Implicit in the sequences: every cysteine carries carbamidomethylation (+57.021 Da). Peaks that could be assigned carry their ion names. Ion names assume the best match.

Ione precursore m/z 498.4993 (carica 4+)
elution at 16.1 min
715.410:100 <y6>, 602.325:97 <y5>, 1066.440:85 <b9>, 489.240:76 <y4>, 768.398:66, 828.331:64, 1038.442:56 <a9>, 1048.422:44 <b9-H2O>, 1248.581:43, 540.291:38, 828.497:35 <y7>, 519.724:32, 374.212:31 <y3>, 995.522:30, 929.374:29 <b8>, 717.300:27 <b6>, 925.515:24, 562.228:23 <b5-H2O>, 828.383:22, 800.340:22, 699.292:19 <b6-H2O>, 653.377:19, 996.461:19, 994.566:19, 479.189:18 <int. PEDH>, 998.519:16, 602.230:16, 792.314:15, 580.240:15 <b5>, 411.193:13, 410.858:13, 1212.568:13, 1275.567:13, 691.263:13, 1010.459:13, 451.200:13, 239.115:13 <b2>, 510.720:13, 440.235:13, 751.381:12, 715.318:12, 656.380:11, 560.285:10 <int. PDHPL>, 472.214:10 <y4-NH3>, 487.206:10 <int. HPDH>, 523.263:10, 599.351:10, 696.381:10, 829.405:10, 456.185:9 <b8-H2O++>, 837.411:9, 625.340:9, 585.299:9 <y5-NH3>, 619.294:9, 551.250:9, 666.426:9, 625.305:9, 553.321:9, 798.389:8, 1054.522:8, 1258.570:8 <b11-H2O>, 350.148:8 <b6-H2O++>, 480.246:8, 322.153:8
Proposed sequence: HTPEDHPDHPLLLDAQR
Est. probability: 99%
PTMs: none | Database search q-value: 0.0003 | Order not shown by the fragments: H1-T2, P3-D5, P7-D8, A15-R17

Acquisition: Species sampled: Mus musculus. The sample: material: bone marrow myeloma cells; treatment: immunoprecipitation with anti-YBX1 antibody; extract: YBX1 immunoprecipitate, in-gel trypsin digest. Protein cleavage by trypsin. Tandem mass spectra were obtained on Q Exactive HF by means of CID fragmentation.